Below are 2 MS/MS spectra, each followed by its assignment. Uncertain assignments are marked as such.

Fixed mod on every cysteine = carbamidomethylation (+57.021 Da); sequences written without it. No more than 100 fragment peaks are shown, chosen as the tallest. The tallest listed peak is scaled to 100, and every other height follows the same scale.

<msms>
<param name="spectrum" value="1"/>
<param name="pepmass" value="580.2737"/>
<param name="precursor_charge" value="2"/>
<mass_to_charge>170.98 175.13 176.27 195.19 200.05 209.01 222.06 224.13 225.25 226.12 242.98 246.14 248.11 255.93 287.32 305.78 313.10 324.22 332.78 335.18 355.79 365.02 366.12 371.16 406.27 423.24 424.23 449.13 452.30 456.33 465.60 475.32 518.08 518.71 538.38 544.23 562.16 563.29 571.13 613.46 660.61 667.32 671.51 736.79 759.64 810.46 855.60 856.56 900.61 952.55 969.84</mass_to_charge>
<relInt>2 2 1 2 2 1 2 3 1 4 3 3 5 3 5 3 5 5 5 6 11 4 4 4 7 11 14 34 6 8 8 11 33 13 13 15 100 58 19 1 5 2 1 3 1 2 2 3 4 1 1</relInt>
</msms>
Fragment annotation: none made
First choice: none found

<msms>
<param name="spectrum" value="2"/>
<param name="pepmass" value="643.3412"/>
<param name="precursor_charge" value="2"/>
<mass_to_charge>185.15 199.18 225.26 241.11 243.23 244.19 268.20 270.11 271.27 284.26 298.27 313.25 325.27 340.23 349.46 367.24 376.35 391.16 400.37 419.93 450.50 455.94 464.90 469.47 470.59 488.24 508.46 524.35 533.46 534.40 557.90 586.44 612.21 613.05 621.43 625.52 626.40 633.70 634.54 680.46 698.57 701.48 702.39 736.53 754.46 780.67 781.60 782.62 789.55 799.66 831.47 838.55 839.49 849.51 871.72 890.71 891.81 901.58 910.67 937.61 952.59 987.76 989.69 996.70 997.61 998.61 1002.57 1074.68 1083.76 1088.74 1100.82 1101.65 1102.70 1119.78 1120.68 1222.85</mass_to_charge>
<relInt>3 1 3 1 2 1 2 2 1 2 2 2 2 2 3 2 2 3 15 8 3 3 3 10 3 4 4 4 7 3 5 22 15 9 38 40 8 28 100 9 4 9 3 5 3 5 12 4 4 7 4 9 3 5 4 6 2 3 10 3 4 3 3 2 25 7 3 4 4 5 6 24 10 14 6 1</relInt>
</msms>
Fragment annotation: none made
First choice: no confident match

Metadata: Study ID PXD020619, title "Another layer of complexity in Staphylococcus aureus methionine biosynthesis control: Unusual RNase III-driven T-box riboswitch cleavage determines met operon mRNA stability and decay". The sample derives from Staphylococcus aureus subsp. aureus str. Newman. Protein digestion was performed with trypsin. MS2 resolution: low (0.5 m/z tolerance).